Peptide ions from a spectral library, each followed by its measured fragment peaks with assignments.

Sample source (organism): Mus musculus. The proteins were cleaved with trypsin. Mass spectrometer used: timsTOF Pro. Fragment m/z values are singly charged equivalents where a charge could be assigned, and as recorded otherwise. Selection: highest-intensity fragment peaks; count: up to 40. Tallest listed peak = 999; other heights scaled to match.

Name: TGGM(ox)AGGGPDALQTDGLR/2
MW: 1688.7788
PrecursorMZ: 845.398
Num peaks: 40
217.1012 47
276.0969 37 internal-GM(ox)A
316.1562 37
345.2185 86 y3
363.1338 83 b4
389.1484 46
428.1694 50
434.1669 113 b5
460.2448 42 y4
484.2090 50 b7-64
499.2032 36
504.1837 59
530.2026 44 b7-18
561.3002 129 y5
622.7830 39
689.3524 150 y6
773.4070 59
783.3428 36
802.4359 72 y7
805.7588 37
814.3990 41
817.3093 40 b10
825.3970 56
837.9241 47
873.4711 96 y8
1085.5472 158 y10
1087.5289 36
1088.5568 45
1089.5397 35
1092.4198 35
1142.5925 86 y11
1256.6287 115 y13
1327.6671 144 y14
1504.7155 41
1625.7819 157
1670.8491 242
1672.7699 80
1687.8624 548
1689.7878 999
1693.7571 148
Estimated probability: 99%

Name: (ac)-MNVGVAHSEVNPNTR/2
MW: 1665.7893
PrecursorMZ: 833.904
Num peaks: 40
277.1672 18
288.1003 76 b2
300.2108 17
316.1829 18
359.1741 32 a3
387.1650 96 b3
427.1606 46 b4-17
444.1891 149 b4
453.2140 30
487.2607 136 y4
543.2538 128 b5
562.7729 79 y10^2
563.2620 16
601.3070 114 y5
631.8151 26 y12-18^2
640.8222 73 y12^2
699.3456 15
700.3683 49 y6
701.3858 30
723.3593 32
747.3688 27 y14^2
752.3668 20
753.3538 19
804.3831 17
826.3859 17
829.4212 59 y7
838.3843 22 b8
887.4379 21
916.4493 347 y8
967.4304 47 b9
1035.4878 44 y9-18
1053.5095 421 y9
1124.5458 200 y10
1144.3275 17
1223.6075 57 y11
1280.6383 70 y12
1379.7061 120 y13
1649.7885 87
1652.7990 30
1666.7975 999 precursor
Estimated probability: 99%